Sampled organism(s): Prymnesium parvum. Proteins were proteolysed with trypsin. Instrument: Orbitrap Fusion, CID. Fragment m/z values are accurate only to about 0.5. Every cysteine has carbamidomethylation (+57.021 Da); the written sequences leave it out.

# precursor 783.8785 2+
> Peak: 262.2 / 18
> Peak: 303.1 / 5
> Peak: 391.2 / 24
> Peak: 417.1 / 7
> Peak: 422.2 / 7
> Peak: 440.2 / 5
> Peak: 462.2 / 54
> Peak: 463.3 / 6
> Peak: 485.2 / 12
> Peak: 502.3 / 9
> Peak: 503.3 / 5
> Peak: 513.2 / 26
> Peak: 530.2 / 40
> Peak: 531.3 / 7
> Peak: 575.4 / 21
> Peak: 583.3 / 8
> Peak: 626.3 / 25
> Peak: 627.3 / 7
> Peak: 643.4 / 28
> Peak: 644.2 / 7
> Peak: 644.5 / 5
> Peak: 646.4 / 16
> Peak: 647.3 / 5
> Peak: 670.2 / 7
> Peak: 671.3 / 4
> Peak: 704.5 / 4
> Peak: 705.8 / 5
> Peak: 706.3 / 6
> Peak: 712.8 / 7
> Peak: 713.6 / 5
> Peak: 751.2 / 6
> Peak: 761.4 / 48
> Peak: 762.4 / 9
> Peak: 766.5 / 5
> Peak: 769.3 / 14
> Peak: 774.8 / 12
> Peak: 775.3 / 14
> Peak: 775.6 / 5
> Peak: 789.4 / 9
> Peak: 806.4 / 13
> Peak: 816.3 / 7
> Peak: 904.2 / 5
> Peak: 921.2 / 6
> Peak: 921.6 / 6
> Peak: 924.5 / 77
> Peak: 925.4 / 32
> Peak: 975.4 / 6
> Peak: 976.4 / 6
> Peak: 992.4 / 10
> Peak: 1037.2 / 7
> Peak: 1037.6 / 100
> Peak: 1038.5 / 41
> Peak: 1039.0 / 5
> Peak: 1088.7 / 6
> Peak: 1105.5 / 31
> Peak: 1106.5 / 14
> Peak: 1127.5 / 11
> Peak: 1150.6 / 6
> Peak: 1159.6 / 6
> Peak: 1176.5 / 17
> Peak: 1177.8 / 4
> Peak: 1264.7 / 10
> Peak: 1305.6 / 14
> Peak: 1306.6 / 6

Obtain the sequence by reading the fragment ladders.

Since the precursor at m/z 783.8785 has charge 2+, its neutral mass is 1565.742 Da.

y series, reading in from the C-terminus, initial value water plus a proton (19.018):
y2 262.2: +243.2 = a gap that could be D + K/Q, or E + N, or G + W, or R + S
y3 391.2: +129.0 = E
y4 462.2: +71.0 = A
y5 575.4: +113.2 = L/I
y6 646.4: +71.0 = A
y7 761.4: +115.0 = D
y8 924.5: +163.1 = Y
y9 1037.6: +113.1 = L/I
y10 1150.6: +113.0 = L/I
y11 1264.7: +114.1 = N
What is left from the last y ion to MH+: 302.0 = a gap, left open

Start at 1.007 (a proton) and follow the b series from the N-terminus:
b? 303.1: +302.1 = a gap, left open
b? 417.1: +114.0 = N
b? 530.2: +113.1 = L/I
b? 643.4: +113.2 = L/I
b? 806.4: +163.0 = Y
b? 992.4: +186.0 = a gap that could be W, or A + D, or E + G, or S + V
b? 1105.5: +113.1 = L/I
b? 1176.5: +71.0 = A
b? 1305.6: +129.1 = E
Subtract the last b ion from the whole peptide (MH+, less water): 243.1 = a gap that could be D + K/Q, or E + N, or G + W, or R + S

The steps fix [302.1 Da]NLLYDALAE[243.2 Da], where a mass stands for residues that they leave open. L stands for leucine or isoleucine, which have the same mass.

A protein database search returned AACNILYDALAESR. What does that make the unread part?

302.1: AAC(cam), 302.105 by calculation
243.2: SR, 243.133 by calculation
Whole peptide: calculated 1565.751 Da, measured 1565.742.

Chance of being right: 0.99
Identified fragments: 262.2 = y2; 303.1 = b3; 391.2 = y3; 417.1 = b4; 462.2 = y4; 463.3 = y4 M+1; 502.3 = a5; 513.2 = b5-NH3; 530.2 = b5; 531.3 = b5 M+1; 575.4 = y5; 626.3 = b6-NH3; 627.3 = b6-NH3 M+1; 643.4 = b6; 646.4 = y6; 647.3 = y6 M+1; 712.8 = y12^2; 761.4 = y7; 762.4 = y7 M+1; 774.8 = precursor-H2O^2; 789.4 = b7-NH3; 806.4 = b7; 924.5 = y8; 925.4 = y8 M+1; 975.4 = b9-NH3; 992.4 = b9; 1037.6 = y9; 1038.5 = y9 M+1; 1105.5 = b10; 1106.5 = b10 M+1; 1150.6 = y10; 1159.6 = b11-NH3; 1176.5 = b11; 1264.7 = y11; 1305.6 = b12; 1306.6 = b12 M+1